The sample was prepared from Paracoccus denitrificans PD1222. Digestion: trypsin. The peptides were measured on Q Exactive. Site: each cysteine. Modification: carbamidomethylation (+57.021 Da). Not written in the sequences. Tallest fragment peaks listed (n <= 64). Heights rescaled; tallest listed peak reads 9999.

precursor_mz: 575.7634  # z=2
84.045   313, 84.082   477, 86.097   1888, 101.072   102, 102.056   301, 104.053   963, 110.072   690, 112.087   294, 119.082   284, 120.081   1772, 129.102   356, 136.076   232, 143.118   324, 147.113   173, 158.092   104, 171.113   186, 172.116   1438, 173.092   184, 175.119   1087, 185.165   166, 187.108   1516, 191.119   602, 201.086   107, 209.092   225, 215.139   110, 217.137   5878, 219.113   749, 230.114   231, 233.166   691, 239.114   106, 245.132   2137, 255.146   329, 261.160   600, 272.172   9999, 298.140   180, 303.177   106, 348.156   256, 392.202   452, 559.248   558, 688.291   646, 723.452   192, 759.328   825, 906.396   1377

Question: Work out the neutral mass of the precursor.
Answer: The value is 1149.512 Da, the product of (m/z − 1.00728) and 2.

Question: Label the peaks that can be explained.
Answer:
mz,ion
84.05,immonium E-H2O
86.10,immonium L/I
102.06,immonium E
104.05,immonium M
112.09,immonium R-NH3
120.08,immonium F
158.09,y(1)-NH3+
173.09,internal-AE-CO
175.12,y(1)+
191.12,internal-FA-CO
201.09,internal-AE
217.14,a(2)+
219.11,internal-FA
233.17,internal-IF-CO
245.13,b(2)+
255.15,y(2)-NH3+
261.16,internal-IF
272.17,y(2)+
348.16,internal-FAE
392.20,b(3)+
559.25,y(5)+
688.29,y(6)+
759.33,y(7)+
906.40,y(8)+

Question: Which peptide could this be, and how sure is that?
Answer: MIFAEGDDPR
P(correct): 0.99
Runners-up: nothing close